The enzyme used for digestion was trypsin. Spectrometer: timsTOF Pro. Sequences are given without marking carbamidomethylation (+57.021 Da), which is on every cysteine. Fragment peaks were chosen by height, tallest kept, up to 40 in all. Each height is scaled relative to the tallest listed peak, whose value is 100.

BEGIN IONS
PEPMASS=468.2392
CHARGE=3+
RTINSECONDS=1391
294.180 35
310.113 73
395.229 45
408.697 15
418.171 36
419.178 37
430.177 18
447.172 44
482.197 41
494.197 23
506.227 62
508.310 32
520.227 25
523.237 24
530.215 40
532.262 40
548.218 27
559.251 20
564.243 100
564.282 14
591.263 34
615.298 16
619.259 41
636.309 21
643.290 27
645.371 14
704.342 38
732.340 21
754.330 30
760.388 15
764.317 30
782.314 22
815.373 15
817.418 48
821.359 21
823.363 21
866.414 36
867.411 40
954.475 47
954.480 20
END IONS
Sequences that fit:
#1 LYATHGDHITFK (confidence 0.99)
PTMs: none; Chemical formula: C65H95N17O18; Intensity explained: 18%; Observed mass: 1401.696 Da
Ions assigned:
- 817.418: y7
- 395.229: y3
- 294.180: y2
- 508.310: y4
- 636.309: y11-H2O^2
- 954.480: y8
- 760.388: y6
- 645.371: y5